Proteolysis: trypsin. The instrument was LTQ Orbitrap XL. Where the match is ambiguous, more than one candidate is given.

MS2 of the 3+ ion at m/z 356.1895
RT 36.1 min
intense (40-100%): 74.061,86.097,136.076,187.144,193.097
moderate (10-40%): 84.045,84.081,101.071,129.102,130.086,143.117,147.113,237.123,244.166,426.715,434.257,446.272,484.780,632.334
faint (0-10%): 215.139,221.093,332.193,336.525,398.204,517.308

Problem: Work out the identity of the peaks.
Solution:
y(1)	147.11
y(1)^2	74.06
y(3)	332.19
y(5)	517.31
y(6)	632.33
y(7)^2	398.20
y(8)^2	426.72
b(2)	215.14
y(1)-H2O	129.10
y(1)-NH3	130.09
a(2)	187.14
a(3)	244.17
internal-GY-CO	193.10
internal-GY	221.09
Imm-Q-NH3	84.05
Imm-K-NH3	84.08
Imm-L/I	86.10
Imm-Q	101.07
Imm-Y	136.08

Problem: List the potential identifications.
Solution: TLGYDGKGQK (prob. 99%)